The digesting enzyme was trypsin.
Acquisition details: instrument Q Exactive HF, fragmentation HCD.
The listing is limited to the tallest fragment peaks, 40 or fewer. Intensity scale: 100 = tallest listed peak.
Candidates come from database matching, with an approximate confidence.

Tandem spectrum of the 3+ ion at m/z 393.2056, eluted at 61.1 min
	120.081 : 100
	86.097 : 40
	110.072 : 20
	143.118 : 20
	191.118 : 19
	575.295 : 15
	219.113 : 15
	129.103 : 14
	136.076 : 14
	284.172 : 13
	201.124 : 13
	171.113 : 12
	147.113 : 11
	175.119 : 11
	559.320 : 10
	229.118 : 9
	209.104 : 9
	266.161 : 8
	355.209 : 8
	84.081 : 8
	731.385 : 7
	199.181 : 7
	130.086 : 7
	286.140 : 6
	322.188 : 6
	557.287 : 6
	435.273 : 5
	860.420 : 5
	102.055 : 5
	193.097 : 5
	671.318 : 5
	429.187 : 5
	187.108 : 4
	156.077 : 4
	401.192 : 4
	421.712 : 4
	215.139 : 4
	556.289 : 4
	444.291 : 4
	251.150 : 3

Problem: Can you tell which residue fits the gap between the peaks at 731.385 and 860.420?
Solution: They sit 129.035 apart, and that matches glutamate (E) (residue mass 129.043).

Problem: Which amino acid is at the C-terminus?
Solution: Lysine, symbol K.

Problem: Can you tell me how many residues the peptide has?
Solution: It has 11 residues.

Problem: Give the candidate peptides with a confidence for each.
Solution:
1. FAVEGVGYAHK | 0.99

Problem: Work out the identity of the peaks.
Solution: 84.081 = imm K-NH3; 102.055 = imm E; 110.072 = imm H; 120.081 = imm F; 129.103 = y1-H2O; 130.086 = y1-NH3; 136.076 = imm Y; 143.118 = internal AV-CO; 147.113 = y1; 171.113 = internal AV; 191.118 = a2; 201.124 = internal VE-CO; 209.104 = internal AH; 219.113 = b2; 229.118 = internal VE; 266.161 = y2-H2O; 284.172 = y2; 286.140 = internal VEG; 355.209 = y3; 421.712 = y8-H2O++; 429.187 = internal GYAH; 575.295 = y5; 731.385 = y7; 860.420 = y8

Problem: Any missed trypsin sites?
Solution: No missed cleavages.